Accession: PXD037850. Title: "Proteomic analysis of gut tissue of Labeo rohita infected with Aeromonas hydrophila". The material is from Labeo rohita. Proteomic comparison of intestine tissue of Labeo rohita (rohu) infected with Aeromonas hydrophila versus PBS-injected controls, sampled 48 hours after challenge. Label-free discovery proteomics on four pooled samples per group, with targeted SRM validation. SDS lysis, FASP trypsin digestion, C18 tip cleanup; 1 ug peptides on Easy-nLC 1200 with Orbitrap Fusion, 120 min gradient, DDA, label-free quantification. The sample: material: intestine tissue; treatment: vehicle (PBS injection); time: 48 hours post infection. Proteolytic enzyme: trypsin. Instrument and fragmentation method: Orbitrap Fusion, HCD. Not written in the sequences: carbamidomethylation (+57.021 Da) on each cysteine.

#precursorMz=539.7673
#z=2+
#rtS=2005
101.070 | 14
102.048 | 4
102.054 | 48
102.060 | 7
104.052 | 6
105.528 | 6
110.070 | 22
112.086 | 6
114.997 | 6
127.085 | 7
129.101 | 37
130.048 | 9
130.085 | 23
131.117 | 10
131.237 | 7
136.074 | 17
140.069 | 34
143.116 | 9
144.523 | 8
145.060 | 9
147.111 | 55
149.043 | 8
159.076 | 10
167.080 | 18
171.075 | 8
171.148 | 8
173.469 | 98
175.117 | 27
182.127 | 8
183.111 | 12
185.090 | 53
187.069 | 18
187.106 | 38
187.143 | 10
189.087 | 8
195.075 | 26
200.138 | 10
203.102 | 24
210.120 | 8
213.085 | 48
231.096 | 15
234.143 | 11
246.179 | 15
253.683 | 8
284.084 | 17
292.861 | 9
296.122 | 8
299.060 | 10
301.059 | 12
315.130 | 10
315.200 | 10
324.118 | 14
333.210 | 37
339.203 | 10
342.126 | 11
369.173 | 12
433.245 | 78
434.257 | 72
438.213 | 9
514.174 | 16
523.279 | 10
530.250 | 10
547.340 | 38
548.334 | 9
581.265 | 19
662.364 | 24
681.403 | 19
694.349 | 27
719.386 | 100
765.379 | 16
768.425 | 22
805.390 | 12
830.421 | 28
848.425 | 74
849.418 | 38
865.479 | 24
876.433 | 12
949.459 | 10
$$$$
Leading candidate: ETEGDITSVK
Conf.: 99%
Modified residues: none
Elemental formula: C44H75N11O20
Error: +1.0 ppm
Matched intensity: 41%
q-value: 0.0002
Measured neutral mass: 1077.520 Da
Residues whose order the peaks leave open: E1-T2
Assignments: a1 102.054; y1-H2O 129.101; y1-NH3 130.085; y1 147.111; a2 203.102; b2-H2O 213.085; b2 231.096; y2 246.179; y3-H2O 315.200; y3 333.210; b3-H2O 342.126; y4 434.257; b5-H2O 514.174; y5 547.340; y6 662.364; y7 719.386; y8-H2O 830.421; y8 848.425